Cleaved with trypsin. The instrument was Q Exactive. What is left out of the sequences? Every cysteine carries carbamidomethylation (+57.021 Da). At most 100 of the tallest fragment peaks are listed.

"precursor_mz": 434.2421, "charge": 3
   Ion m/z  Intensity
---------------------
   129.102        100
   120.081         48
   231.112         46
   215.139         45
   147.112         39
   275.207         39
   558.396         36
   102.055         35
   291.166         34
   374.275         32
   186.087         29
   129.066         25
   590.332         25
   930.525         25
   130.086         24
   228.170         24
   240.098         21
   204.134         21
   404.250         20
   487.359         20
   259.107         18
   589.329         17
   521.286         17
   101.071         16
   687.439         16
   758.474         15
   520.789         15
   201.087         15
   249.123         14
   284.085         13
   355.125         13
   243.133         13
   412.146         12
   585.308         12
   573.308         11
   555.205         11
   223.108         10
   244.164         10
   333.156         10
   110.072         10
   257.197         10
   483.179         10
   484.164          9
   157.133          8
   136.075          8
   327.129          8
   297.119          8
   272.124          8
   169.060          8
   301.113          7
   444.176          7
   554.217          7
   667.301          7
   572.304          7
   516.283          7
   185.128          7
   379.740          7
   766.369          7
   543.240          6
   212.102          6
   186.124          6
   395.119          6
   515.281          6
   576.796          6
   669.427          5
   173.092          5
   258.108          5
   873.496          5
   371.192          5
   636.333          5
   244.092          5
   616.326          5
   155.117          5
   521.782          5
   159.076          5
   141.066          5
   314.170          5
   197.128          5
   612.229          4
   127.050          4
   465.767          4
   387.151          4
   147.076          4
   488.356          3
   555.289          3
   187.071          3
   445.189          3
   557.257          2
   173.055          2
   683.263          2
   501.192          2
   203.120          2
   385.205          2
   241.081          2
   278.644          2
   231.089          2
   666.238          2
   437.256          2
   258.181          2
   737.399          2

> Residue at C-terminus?
Lysine, i.e. K.

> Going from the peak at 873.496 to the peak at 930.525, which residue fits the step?
They sit 57.029 apart, and that matches glycine (G) (residue mass 57.021).

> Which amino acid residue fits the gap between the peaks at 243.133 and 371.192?
Observed difference: 128.059. Matching residue: glutamine (Q). Residue mass: 128.059.

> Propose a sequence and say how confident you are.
{"IEQGDAEAIVKK": "high"}

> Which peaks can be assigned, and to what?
[(101.071, "imm Q"), (102.055, "imm E"), (129.102, "y1-H2O+"), (130.086, "y1-NH3+"), (147.112, "y1+"), (215.139, "a2+"), (243.133, "b2+"), (244.092, "internal GDA"), (257.197, "y2-H2O+"), (258.181, "y2-NH3+"), (272.124, "internal AEA"), (275.207, "y2+"), (301.113, "internal QGD"), (314.170, "internal EAI"), (371.192, "b3+"), (374.275, "y3+"), (379.740, "y7++"), (385.205, "internal AEAI"), (387.151, "internal DAEA"), (437.256, "y8++"), (465.767, "y9++"), (487.359, "y4+"), (520.789, "y10-H2O++"), (521.286, "y10-NH3++"), (543.240, "b5+"), (558.396, "y5+"), (585.308, "y11-H2O++"), (669.427, "y6-H2O+"), (687.439, "y6+"), (758.474, "y7+"), (873.496, "y8+"), (930.525, "y9+")]